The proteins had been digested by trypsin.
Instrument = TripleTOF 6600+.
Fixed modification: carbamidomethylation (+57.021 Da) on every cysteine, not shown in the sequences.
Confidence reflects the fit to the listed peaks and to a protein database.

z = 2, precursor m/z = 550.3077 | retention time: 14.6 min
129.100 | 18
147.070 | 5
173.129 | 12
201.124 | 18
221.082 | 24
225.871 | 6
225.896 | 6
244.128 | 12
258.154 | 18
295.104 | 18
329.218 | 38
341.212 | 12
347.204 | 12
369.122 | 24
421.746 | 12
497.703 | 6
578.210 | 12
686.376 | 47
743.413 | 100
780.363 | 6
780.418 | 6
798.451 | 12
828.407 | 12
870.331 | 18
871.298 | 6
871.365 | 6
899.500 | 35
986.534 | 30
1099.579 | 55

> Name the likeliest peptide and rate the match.
ISGVGPELATR
Certainty: 99%
Also possible: -

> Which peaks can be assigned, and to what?
743.413 is y7; 686.376 is y6; 899.500 is y9; 986.534 is y10; 201.124 is b2; 258.154 is y2-H2O; 173.129 is a2; 347.204 is y3; 421.746 is y8++

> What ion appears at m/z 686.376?
m/z 686.376 is labelled y6, which refers to the last 6 residues (PELATR), charge 1+.

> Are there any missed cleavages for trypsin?
There are none.

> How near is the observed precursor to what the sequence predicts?
Calculation gives m/z 550.3089, hence an error of -2.2 ppm.

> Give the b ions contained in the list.
b2.